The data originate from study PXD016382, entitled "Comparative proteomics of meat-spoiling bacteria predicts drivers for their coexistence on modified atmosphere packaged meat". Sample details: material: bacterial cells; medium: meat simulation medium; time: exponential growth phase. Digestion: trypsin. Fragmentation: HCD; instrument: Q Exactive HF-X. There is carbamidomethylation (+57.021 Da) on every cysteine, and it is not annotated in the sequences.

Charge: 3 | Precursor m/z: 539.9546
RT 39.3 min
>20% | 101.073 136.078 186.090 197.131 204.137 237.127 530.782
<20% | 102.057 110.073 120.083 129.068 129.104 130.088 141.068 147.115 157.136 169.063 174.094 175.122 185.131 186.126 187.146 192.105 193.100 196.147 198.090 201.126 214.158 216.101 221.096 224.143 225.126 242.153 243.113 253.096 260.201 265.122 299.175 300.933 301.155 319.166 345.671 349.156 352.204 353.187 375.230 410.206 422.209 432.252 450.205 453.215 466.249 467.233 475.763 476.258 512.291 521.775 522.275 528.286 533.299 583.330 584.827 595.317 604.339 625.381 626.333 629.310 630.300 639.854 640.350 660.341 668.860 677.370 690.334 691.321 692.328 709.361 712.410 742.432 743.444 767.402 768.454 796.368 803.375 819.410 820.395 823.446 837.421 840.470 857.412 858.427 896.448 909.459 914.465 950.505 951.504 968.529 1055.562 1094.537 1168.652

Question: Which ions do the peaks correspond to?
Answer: 147.115 y(1) +K, 260.201 y(2) +L, 375.230 y(3) +D, 512.291 y(4) +H, 625.381 y(5) +L, 712.410 y(6) +S, 840.470 y(7) +Q, 968.529 y(8) +Q, 1055.562 y(9) +S, 528.286 y(9) 2+, 1168.652 y(10) +L, 584.827 y(10) 2+, 677.370 y(12) 2+ +GQ, 265.122 b(2) +TY, 450.205 b(4) +GQ, 129.104 y(1)-H2O, 130.088 y(1)-NH3, 823.446 y(7)-NH3, 951.504 y(8)-NH3, 475.763 y(8)-H2O 2+, 476.258 y(8)-NH3 2+, 639.854 y(11)-H2O 2+, 640.350 y(11)-NH3 2+, 668.860 y(12)-NH3 2+, 237.127 a(2), 422.209 a(4), 299.175 internal GQL, 349.156 internal YGQ, 453.215 internal SLHD, 466.249 internal QSLH, 101.073 imm Q, 110.073 imm H, 136.078 imm Y

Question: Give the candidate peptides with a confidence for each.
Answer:
  TYGQLSQQSLHDLK, probability 99%
Likely interfering peptide: QLQNYLDGK, charge 2, m/z 539.79; its peaks: 204.137 y(2), 242.153 b(2), 319.166 y(3), 432.252 y(4), 595.317 y(5), 709.361 y(6), 837.421 y(7), 950.505 y(8)